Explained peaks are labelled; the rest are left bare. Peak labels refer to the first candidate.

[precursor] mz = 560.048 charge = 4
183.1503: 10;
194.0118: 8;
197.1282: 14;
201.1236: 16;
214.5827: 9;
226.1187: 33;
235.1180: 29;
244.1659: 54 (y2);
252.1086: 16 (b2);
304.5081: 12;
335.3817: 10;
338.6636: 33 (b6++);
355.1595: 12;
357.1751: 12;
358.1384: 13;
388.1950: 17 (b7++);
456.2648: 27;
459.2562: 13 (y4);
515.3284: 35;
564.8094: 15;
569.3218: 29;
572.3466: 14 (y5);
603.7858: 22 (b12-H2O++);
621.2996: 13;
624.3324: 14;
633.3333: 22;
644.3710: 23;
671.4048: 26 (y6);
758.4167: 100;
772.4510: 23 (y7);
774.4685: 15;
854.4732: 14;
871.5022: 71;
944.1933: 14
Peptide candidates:
  HNSVTHVFGSGTQLTVLSQPK [90%]
Share of listed intensity explained: 28% | Bond coverage: 8 of 20 | Protein match: Immunoglobulin lambda-like polypeptide 1 (IGLL1, P15814) | Organism: Homo sapiens | Precursor neutral mass: 2236.163 Da

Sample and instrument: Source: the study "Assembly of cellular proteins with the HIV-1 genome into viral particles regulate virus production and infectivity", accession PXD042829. Species sampled: Homo sapiens. Sample details: strain: Jurkat Flp-In T-REx; material: GFP-trap immunoprecipitate from cell lysate. Digestion protease: trypsin. The instrument used was Q Exactive. Processing: isotope clusters collapsed and converted to charge 1; other peaks left as measured.